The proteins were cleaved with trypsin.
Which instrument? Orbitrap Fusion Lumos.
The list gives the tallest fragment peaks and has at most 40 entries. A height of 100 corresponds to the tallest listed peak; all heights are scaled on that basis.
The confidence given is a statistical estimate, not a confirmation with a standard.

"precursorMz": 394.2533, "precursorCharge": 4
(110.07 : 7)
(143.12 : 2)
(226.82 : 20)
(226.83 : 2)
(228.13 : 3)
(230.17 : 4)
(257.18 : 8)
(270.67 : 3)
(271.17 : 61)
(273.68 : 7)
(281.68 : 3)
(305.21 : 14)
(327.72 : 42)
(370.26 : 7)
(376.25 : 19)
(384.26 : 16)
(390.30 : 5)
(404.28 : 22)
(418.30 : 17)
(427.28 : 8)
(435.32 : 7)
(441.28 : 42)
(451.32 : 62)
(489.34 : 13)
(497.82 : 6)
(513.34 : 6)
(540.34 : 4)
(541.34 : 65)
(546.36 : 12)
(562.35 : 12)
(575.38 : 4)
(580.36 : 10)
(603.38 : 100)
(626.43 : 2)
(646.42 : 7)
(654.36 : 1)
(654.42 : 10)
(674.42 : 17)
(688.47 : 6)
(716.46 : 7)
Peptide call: (tmtpro)-VHIINLEK(tmtpro)
Reliability: 99%
Modified residues: a TMTpro tag on the N-terminus and a TMTpro tag on K8 | Elemental formula: C60[13C]14H126N14[15N]4O18 | Monoisotopic mass: 1572.9849 Da | Explained intensity: 58% | Backbone bonds with an ion: 7 of 7 | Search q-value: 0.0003 | Neutral mass: 1572.984 Da
Annotated peaks: b(2) 541.34; y(1) 451.32; b(2)++ 271.17; b(3)++ 327.72; b(5)++ 441.28; b(1) 404.28; b(4)++ 384.26; tag ion 305.21; y(2)-H2O 562.35; y(2) 580.36; b(3) 654.42; imm H 110.07; a(2) 513.34; b(6)++ 497.82; int. IN 228.13; y(2)-H2O++ 281.68; a(3) 626.43